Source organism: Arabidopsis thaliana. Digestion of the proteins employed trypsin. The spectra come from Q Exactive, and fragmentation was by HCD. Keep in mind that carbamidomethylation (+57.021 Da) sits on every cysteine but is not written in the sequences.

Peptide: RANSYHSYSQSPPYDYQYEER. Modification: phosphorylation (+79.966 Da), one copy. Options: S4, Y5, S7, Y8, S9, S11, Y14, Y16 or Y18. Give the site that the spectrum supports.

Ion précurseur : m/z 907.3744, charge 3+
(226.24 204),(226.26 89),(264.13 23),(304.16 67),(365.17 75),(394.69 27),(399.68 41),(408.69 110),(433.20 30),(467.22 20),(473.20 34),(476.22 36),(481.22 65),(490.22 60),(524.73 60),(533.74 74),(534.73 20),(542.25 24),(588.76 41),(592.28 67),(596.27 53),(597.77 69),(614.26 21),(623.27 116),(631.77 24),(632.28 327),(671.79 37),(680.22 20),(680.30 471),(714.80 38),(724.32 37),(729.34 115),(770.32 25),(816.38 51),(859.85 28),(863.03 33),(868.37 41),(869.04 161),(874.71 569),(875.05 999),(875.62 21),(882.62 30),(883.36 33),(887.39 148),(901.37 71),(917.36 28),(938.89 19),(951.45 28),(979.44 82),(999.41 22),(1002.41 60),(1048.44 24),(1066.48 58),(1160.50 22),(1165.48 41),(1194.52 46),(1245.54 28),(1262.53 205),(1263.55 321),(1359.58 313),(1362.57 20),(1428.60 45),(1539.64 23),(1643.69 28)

The site is S11, and the peptide is written RANSYHSYSQS[Phospho]PPYDYQYEER. Ion(s) b9 2+ at 533.74, b10 2+ at 597.77 and b9 at 1066.48: match for S11, no match for S9. It is S11, and not Y8, that fits b9 2+ at 533.74, b10 2+ at 597.77 and b8 at 979.44. What is seen for y10 2+ at 680.30, y9 at 1262.53 and y10 at 1359.58 fits S11 and does not fit Y14.

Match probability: 99%
Fragment matches: {"y2": 304.16, "y3": 433.20, "y4": 596.27, "y5": 724.32, "y6": 887.39, "y7": 1002.41, "y8": 1165.48, "y9": 1262.53, "y9 2+": 631.77, "y10": 1359.58, "y10 2+": 680.30, "b5": 592.28, "b6": 729.34, "b6 2+": 365.17, "b7": 816.38, "b7 2+": 408.69, "b8": 979.44, "b8 2+": 490.22, "b9": 1066.48, "b9 2+": 533.74, "b10": 1194.52, "b10 2+": 597.77, "b14 2+": 859.85, "b15 2+": 917.36, "y11-H3PO4": 1428.60, "y11-H3PO4 2+": 714.80, "y13-H3PO4": 1643.69, "b7-H2O 2+": 399.68, "b8-H2O 2+": 481.22, "b9-H2O": 1048.44, "b9-H2O 2+": 524.73, "b10-H2O 2+": 588.76, "b11-H3PO4": 1263.55, "b11-H3PO4 2+": 632.28, "b15-H3PO4 2+": 868.37, "a8": 951.45, "p-H3PO4 3+": 874.71, "p-H2O 3+": 901.37, "PPYD internal": 473.20, "p-H3PO4 3+ M+1": 875.05}